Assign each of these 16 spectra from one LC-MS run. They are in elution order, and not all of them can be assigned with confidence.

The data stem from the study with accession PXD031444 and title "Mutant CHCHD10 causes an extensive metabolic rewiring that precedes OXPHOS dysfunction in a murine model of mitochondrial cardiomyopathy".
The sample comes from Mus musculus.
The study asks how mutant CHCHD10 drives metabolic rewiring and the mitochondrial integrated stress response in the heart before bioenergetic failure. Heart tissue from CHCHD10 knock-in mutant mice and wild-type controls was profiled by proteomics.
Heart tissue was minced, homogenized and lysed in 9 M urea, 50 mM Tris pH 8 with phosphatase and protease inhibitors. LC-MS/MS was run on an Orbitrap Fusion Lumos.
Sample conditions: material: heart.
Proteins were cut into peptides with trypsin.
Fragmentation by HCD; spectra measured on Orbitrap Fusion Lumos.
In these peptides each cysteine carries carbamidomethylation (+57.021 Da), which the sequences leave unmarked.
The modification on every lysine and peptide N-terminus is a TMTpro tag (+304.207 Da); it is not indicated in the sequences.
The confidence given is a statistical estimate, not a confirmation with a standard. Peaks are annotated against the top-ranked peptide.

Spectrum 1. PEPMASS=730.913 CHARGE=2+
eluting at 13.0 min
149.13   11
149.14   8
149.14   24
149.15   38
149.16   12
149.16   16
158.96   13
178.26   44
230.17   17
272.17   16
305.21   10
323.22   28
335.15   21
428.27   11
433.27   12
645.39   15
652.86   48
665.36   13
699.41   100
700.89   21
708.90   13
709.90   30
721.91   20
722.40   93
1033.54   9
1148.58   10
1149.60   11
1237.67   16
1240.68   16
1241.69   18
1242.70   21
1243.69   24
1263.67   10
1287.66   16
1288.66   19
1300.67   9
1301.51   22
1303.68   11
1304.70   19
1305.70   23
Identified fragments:
- y2, 272.17
- tag ion, 305.21
- y3, 428.27
- b1, 433.27
- precursor-18^2, 721.91
- precursor-17^2, 722.40
- b6, 1033.54
Candidate peptides:
- QIETQERPR	90%
Formula: C55[13C]7H106N18[15N]2O20

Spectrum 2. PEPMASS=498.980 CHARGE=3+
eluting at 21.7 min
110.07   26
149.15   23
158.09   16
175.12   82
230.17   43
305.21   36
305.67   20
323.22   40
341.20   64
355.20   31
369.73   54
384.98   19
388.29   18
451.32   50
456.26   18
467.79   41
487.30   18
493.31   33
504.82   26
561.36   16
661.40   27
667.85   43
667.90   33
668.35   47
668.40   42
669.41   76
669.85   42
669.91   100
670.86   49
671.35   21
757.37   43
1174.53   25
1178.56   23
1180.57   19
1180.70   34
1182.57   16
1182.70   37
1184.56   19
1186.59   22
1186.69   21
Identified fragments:
- y1-17, 158.09
- y1, 175.12
- tag ion, 305.21
- y4, 487.30
- precursor-17^3, 493.31
- b4^2, 504.82
- b5^2, 561.36
Candidate peptides:
- KAAELQAR	90%
Formula: C53[13C]14H117N15[15N]4O18

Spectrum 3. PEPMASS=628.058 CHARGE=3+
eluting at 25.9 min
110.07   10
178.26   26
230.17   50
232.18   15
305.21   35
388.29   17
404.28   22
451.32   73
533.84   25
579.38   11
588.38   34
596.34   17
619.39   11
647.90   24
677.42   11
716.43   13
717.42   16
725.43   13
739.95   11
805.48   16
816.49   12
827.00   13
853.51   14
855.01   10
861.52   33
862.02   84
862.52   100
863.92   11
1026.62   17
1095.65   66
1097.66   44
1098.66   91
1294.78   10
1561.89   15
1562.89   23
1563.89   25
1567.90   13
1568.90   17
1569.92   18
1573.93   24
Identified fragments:
- Imm-H, 110.07
- tag ion, 305.21
- b1, 404.28
- y1, 451.32
- b4^2, 533.84
- y2, 588.38
- b6^2, 647.90
- b7^2, 716.43
- y3, 717.42
- y7^2, 739.95
- y4, 816.49
- b6, 1294.78
Candidate peptides:
- VKTEVEHK	99%
Formula: C66[13C]21H147N15[15N]6O23

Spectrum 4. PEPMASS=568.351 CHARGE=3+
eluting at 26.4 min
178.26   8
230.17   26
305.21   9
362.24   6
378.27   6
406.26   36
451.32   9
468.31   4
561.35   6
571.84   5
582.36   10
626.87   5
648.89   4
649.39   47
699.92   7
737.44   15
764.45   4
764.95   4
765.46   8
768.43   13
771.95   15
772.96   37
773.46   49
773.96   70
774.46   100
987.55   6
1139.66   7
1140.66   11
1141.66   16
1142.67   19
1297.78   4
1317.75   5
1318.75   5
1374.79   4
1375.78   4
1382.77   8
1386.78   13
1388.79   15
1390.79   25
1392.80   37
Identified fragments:
- tag ion, 305.21
- a1, 378.27
- b1, 406.26
- y1, 451.32
- b3^2, 468.31
- b5^2, 561.35
- y2, 582.36
- b6^2, 626.87
- y6^2, 649.39
- y4, 768.43
- y6, 1297.78
Candidate peptides:
- TPKGEMK	95%
Formula: C57[13C]21H134N12[15N]6O20S

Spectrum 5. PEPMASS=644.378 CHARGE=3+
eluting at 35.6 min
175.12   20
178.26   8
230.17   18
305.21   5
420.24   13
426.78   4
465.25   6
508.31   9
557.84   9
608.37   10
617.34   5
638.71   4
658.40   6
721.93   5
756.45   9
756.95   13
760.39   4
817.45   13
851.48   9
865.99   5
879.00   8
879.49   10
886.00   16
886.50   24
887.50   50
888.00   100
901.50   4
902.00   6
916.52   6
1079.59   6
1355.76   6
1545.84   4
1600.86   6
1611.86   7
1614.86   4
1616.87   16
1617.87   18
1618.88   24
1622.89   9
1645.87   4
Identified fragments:
- y1, 175.12
- tag ion, 305.21
- b1, 420.24
- b2^2, 426.78
- b3^2, 508.31
- b4^2, 557.84
- b5^2, 608.37
- y5, 617.34
- precursor-17^3, 638.71
- b7^2, 721.93
- y10^2, 756.45
- y10^2 M+1, 756.95
- y7, 817.45
- y8, 916.52
- y9, 1079.59
Candidate peptides:
- DKYVTVQNTVR	99%
Formula: C73[13C]14H145N19[15N]4O25

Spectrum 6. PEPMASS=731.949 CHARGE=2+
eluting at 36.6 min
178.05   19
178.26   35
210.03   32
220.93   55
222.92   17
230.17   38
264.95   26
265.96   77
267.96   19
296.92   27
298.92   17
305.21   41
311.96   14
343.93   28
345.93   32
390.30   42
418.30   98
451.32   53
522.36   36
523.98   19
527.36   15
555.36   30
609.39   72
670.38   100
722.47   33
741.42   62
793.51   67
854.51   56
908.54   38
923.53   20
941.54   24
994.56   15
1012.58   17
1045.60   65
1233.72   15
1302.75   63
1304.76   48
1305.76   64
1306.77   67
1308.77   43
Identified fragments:
- tag ion, 305.21
- a1, 390.30
- b1, 418.30
- y1, 451.32
- y2, 522.36
- a2, 527.36
- b2, 555.36
- y3, 609.39
- b3, 670.38
- y4, 722.47
- b4, 741.42
- y5, 793.51
- b5, 854.51
- y6, 908.54
- b6-18, 923.53
- b6, 941.54
- b7-18, 994.56
- b7, 1012.58
- y7, 1045.60
Candidate peptides:
- LHDALSAK	99%
Formula: C53[13C]14H113N13[15N]4O18

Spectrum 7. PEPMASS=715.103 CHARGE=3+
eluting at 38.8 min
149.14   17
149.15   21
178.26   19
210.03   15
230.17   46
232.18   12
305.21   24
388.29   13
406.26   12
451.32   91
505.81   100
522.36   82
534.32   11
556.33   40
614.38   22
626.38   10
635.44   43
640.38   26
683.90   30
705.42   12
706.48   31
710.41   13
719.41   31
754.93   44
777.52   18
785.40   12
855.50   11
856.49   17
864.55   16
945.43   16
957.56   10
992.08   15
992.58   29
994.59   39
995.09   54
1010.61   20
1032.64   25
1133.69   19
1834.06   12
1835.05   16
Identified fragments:
- tag ion, 305.21
- b1, 406.26
- y1, 451.32
- b4^2, 505.81
- y2, 522.36
- b5^2, 556.33
- y3, 635.44
- b7^2, 640.38
- b8^2, 683.90
- y4, 706.48
- b9-18^2, 710.41
- b9^2, 719.41
- b10^2, 754.93
- y5, 777.52
- y6, 864.55
- b4, 1010.61
- y8, 1032.64
- y9, 1133.69
Candidate peptides:
- TKGDTPASAALAK	99%
Formula: C76[13C]21H166N18[15N]6O28

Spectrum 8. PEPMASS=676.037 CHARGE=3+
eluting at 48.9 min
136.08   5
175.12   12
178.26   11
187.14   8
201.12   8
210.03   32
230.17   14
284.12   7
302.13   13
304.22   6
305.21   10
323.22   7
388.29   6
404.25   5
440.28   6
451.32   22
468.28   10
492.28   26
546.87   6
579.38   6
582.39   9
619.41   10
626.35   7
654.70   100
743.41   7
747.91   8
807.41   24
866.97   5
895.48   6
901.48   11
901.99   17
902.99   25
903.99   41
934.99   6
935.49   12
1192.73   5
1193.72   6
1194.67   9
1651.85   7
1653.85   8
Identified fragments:
- Imm-Y, 136.08
- y1, 175.12
- y2^2, 304.22
- tag ion, 305.21
- y4^2, 404.25
- a1, 440.28
- b1, 468.28
- precursor-64^3, 654.70
- b3, 743.41
Candidate peptides:
- YFQM[Oxidation]SLEAEKR	90%
Formula: C78[13C]14H146N18[15N]4O26S

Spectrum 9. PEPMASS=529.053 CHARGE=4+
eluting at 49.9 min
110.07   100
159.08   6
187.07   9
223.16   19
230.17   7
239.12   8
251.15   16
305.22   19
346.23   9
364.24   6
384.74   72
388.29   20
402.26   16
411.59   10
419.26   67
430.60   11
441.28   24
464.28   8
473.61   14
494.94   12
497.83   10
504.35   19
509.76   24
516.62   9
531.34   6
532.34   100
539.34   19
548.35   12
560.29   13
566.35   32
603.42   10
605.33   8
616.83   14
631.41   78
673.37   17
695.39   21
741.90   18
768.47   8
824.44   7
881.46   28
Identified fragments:
- Imm-H, 110.07
- internal-GE-28, 159.08
- internal-GE, 187.07
- internal-HI-28, 223.16
- internal-TH, 239.12
- internal-HI, 251.15
- tag ion, 305.22
- internal-HII, 364.24
- b4^2, 384.74
- b8^3, 411.59
- b1, 419.26
- b9^3, 430.60
- b5^2, 441.28
- b10^3, 473.61
- y10^3, 494.94
- b6^2, 497.83
- a2, 504.35
- y6^2, 509.76
- b11^3, 516.62
- b2, 532.34
- b7-18^2, 539.34
- b7^2, 548.35
- y7^2, 560.29
- y2, 566.35
- a3, 603.42
- y8^2, 616.83
- b3, 631.41
- y9^2, 673.37
- y3, 695.39
- y10^2, 741.90
- b4, 768.47
- y4, 824.44
- y5, 881.46
Candidate peptides:
- NLVHIITHGEEKD	99%
Formula: C81[13C]14H155N21[15N]4O28

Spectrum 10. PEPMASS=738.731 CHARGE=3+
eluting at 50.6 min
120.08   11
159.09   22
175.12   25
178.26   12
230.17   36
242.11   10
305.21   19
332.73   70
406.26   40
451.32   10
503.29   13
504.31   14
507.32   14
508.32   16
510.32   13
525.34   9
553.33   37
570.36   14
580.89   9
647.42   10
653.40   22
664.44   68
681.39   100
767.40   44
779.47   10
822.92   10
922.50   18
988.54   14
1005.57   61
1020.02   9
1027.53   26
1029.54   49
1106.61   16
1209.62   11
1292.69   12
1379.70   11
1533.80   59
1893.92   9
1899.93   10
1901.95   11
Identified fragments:
- Imm-F, 120.08
- Imm-W, 159.09
- y1, 175.12
- internal-PGS, 242.11
- tag ion, 305.21
- y3^2, 332.73
- b1, 406.26
- y6^2, 503.29
- a2, 525.34
- b2, 553.33
- y3-17, 647.42
- a3, 653.40
- y3, 664.44
- b3, 681.39
- y11^2, 767.40
- y4, 779.47
- y12-17^2, 822.92
- b6, 922.50
- y6-17, 988.54
- y6, 1005.57
- y7, 1106.61
- b8, 1209.62
- y8, 1292.69
- y11, 1533.80
Candidate peptides:
- TFQPGSWTPEDGKR	99%
Formula: C87[13C]14H154N22[15N]4O29

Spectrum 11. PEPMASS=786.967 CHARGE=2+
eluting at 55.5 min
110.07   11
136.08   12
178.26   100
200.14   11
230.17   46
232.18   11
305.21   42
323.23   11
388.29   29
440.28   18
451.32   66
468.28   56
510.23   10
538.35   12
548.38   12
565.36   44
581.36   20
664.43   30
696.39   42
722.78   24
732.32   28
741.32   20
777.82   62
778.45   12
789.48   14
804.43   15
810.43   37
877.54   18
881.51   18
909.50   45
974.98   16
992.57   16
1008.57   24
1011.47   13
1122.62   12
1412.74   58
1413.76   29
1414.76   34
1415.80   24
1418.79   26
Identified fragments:
- Imm-Y, 136.08
- tag ion, 305.21
- a1, 440.28
- y1, 451.32
- b1, 468.28
- y2, 565.36
- b2, 581.36
- y3, 664.43
- b3, 696.39
- precursor-17^2, 778.45
- b4, 810.43
- y5, 877.54
- a5, 881.51
- b5, 909.50
- y6, 992.57
- b6, 1008.57
- b7, 1122.62
Candidate peptides:
- YLDNVVNK	99%
Formula: C59[13C]14H119N13[15N]4O20

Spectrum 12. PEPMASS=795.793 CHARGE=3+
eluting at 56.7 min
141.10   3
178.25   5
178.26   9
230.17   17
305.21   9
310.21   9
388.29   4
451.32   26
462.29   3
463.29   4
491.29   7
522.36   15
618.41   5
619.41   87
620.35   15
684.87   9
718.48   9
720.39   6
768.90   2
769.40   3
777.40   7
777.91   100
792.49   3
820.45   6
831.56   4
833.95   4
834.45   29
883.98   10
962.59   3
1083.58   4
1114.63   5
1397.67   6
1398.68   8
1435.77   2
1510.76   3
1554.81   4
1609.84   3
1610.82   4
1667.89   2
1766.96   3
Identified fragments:
- tag ion, 305.21
- y3^2, 310.21
- y1, 451.32
- b1, 491.29
- y2, 522.36
- y3, 619.41
- b5^2, 620.35
- b6^2, 684.87
- y4, 718.48
- b7^2, 720.39
- b8-18^2, 768.90
- b8-17^2, 769.40
- b8^2, 777.91
- y5, 831.56
- b9^2, 834.45
- b10^2, 883.98
- b8, 1554.81
- b9, 1667.89
- b10, 1766.96
Candidate peptides:
- WKNSDEADLVPAK	99%
Formula: C89[13C]21H176N20[15N]6O31

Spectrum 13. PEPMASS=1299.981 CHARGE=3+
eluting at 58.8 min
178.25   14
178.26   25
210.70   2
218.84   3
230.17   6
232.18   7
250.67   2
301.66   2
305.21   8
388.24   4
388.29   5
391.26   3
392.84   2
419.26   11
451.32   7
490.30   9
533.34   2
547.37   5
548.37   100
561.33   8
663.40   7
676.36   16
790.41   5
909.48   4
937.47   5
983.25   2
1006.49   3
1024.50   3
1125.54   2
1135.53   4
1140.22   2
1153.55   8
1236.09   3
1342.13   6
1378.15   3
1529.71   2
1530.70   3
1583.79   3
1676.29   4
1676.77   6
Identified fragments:
- tag ion, 305.21
- a1, 391.26
- b1, 419.26
- y1, 451.32
- b2, 490.30
- a3, 533.34
- y2, 548.37
- b3, 561.33
- y3, 663.40
- b4, 676.36
- b5, 790.41
- a6, 909.48
- b6, 937.47
- b7-18, 1006.49
- b7, 1024.50
- b8-18, 1135.53
- b8, 1153.55
Candidate peptides:
- NAADNFSEPSESSGAITARDEIDAPNASLDPK	90%
Formula: C152[13C]14H263N41[15N]4O62

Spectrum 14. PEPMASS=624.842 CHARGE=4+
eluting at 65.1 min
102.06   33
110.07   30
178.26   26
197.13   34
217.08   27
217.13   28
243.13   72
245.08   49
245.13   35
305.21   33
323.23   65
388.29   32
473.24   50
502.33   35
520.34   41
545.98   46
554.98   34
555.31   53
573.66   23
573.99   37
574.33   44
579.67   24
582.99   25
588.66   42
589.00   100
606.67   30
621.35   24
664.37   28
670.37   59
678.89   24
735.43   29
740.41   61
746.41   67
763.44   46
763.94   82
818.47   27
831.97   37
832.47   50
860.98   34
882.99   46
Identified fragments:
- Imm-E, 102.06
- Imm-H, 110.07
- y2-18, 243.13
- tag ion, 305.21
- b11^3, 554.98
- b11^3 M+1, 555.31
- b12^3, 588.66
- b10^2, 763.44
- b10^2 M+1, 763.94
- b11^2, 831.97
- b11^2 M+1, 832.47
Candidate peptides:
- KSMAASGNLGHTPFLDEL	60%

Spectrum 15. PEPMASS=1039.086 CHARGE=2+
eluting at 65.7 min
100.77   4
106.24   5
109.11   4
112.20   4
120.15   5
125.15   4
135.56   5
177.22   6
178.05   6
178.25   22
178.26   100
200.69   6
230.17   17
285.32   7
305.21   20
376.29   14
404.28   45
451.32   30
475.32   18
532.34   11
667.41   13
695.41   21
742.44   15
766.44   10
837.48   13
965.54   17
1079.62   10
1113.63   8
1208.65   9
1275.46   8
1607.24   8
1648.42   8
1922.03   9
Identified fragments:
- tag ion, 305.21
- a1, 376.29
- b1, 404.28
- y1, 451.32
- b2, 475.32
- b3, 532.34
- a4, 667.41
- b4, 695.41
- y3, 742.44
- b5, 766.44
- b6, 837.48
- b7, 965.54
Candidate peptides:
- VAGYAAQLEQYQK	99%
Formula: C82[13C]14H151N19[15N]4O27

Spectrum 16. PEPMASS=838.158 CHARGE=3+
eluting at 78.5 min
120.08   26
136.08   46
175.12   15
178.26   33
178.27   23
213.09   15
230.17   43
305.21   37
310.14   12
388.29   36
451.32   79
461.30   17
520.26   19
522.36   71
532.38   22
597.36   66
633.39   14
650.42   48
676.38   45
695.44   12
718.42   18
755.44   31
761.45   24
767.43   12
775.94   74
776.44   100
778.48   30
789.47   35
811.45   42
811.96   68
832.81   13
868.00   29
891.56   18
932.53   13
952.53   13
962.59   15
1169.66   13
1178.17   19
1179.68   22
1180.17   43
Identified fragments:
- tag ion, 305.21
- y1, 451.32
- y2, 522.36
- b5^2, 597.36
- y3-17, 633.39
- y3, 650.42
- b7^2, 718.42
- y4-17, 761.45
- b8-17^2, 767.43
- b8^2, 775.94
- b8^2 M+1, 776.44
- y4, 778.48
- b9^2, 811.45
- b9^2 M+1, 811.96
- b10^2, 868.00
- y5, 891.56
- y6, 962.59
Candidate peptides:
- NKLNDLEDALQQAK	99%
Formula: C91[13C]21H189N23[15N]6O34